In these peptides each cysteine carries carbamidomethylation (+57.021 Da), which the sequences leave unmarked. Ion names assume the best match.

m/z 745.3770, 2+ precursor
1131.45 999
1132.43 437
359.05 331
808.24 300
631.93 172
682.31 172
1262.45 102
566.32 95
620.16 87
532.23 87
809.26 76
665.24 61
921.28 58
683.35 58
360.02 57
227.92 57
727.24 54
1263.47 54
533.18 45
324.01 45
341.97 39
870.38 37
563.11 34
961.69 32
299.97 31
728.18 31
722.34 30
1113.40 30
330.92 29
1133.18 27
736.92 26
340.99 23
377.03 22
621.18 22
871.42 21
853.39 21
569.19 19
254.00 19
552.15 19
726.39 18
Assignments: y3+ (377.03), y5+ (563.11), y6+ (620.16), y8+ (808.24), y9+ (921.28), y11+ (1131.45), y11++ (566.32), y12+ (1262.45), y12++ (631.93), b2+ (227.92), b3+ (359.05), b5+ (569.19), b6+ (682.31), b8+ (870.38), b11+ (1113.40), b3-H2O+ (340.99), b3-NH3+ (341.97), b5-NH3+ (552.15), b6-NH3+ (665.24), b7-NH3+ (722.34), b8-NH3+ (853.39), a3+ (330.92), y6+ M+1 (621.18), b6+ M+1 (683.35), y8+ M+1 (809.26), b8+ M+1 (871.42), y11+ M+1 (1132.43), y12+ M+1 (1263.47)
Candidate sequences: {"NLMPLLGMGGETEK": "99%"}
Modified residues: none; Chemical formula: C63H108N16O21S2; Theoretical neutral mass: 1488.7316 Da; Mass error: +5.2 ppm; Explained intensity: 88%; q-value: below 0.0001; Protein match: Uncharacterized chaperone protein YegD (yegD, P36928); Taxon: Escherichia coli; Precursor neutral mass: 1488.739 Da; Residues whose order the peaks leave open: N1-L2, P4-L5, G7-M8, G10-E11, T12-K14

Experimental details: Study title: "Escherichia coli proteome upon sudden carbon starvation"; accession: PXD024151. The origin of the sample is Escherichia coli. The sample: material: cells. The digest was prepared with trypsin. These are CID spectra acquired on LTQ Orbitrap Elite. Fragment m/z values are accurate only to about 0.5.